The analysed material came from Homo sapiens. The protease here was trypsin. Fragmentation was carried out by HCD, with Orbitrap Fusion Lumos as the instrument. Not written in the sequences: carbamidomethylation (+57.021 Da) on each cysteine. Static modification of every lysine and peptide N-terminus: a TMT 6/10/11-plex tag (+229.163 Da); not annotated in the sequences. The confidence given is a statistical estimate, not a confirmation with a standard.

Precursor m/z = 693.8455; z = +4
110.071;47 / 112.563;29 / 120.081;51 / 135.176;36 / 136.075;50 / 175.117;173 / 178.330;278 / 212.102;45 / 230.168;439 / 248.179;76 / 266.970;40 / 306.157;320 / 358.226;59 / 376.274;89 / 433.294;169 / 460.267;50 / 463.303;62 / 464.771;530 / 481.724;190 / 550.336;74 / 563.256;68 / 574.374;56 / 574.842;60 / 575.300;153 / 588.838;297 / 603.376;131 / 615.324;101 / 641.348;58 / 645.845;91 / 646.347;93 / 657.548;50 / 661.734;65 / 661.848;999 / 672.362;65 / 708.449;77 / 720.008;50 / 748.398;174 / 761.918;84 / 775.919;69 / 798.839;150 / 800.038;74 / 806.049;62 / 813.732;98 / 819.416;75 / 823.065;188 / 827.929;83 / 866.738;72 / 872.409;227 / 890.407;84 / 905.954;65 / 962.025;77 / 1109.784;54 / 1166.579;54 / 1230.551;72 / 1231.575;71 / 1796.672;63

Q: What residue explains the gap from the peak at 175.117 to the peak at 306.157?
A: Between the peaks lies a gap of 131.040, matching methionine (M), for which the residue mass is 131.040.

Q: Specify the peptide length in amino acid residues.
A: 18 residues in total.

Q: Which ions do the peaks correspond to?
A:
120.081,imm. F
136.075,imm. Y
175.117,y1
230.168,tag ion
306.157,y2
358.226,b1
481.724,y7++
563.256,y4
588.838,b6++
615.324,b3
720.008,y15+++
775.919,b9++
798.839,y12++
819.416,b5
823.065,b16+++
866.738,b17+++
905.954,b11++

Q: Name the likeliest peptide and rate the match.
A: QQEGFKPNYMENREQEMR
Estimated confidence: 0.99

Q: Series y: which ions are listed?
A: y1, y2, y4, y7, y12 and y15.